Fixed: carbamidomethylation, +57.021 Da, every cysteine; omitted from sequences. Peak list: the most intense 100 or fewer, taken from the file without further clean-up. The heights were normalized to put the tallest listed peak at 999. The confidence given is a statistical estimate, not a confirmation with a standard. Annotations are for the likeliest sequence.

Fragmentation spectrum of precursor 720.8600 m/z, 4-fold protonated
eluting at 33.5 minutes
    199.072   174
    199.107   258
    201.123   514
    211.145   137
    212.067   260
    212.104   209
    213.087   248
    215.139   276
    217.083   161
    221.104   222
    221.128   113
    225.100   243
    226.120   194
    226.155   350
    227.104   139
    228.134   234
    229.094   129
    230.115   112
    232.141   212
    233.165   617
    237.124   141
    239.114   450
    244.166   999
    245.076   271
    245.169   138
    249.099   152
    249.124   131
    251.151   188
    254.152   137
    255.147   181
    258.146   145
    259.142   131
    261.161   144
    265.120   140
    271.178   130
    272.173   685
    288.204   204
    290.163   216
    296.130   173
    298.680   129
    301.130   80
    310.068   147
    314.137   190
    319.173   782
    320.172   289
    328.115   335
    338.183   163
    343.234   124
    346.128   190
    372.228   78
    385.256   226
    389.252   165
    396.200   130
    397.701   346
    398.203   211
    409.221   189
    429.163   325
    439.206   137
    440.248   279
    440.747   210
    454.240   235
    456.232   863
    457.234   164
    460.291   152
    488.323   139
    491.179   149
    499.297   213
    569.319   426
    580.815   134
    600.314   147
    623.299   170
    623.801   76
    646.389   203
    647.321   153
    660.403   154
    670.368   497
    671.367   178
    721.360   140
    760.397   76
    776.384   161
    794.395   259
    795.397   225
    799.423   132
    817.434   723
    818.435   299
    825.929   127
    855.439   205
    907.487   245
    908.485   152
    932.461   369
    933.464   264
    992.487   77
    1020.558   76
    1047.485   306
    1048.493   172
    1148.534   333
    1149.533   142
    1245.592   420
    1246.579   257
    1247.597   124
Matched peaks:
* 232.141 = y2 +GR
* 319.173 = y3 +S
* 456.232 = y4 +H
* 569.319 = y5 +L
* 670.368 = y6 +T
* 817.434 = y7 +F
* 409.221 = y7^2
* 932.461 = y8 +D
* 1047.485 = y9 +D
* 1148.534 = y10 +T
* 1245.592 = y11 +P
* 623.299 = y11^2
* 261.161 = b2 +FL
* 600.314 = b5 +THT
* 794.395 = b7 +HG
* 397.701 = b7^2
* 907.487 = b8 +L
* 454.240 = b8^2
* 1020.558 = b9 +L
* 760.397 = b14^2
* 439.206 = y4-NH3
* 799.423 = y7-H2O
* 776.384 = b7-H2O
* 580.815 = b11-H2O^2
* 233.165 = a2
* 314.137 = internal-DPT
* 320.172 = internal-LHS-H2O
* 338.183 = internal-LHS
* 429.163 = internal-DPTD
* 398.203 = b7^2 13C
* 457.234 = y4 13C
* 623.801 = y11^2 13C
* 671.367 = y6 13C
* 795.397 = b7 13C
* 818.435 = y7 13C
* 908.485 = b8 13C
* 933.464 = y8 13C
* 1048.493 = y9 13C
* 1149.533 = y10 13C
Putative IDs:
1) FLTHTHGLLGTLNNDPTDDFTLHSGR picked at isotope +1 | 90%
Elemental formula: C126H191N37O41
Monoisotopic mass: 2878.3998 Da
Intensity explained: 46%
Backbone bonds with an ion: 16 of 25
Protein: Sushi domain-containing protein 2 (SUSD2, Q9UGT4)
Residues: 588-613
Neutral mass: 2879.411 Da (M+1 peak)
Order not fixed by the main ion series: F1-L2, T3-T5, H6-G7, G10-N14, G25-R26

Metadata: Source organism: Homo sapiens. Sample conditions: material: urinary exosomes. Proteins were digested with trypsin. Fragment ions were generated by HCD.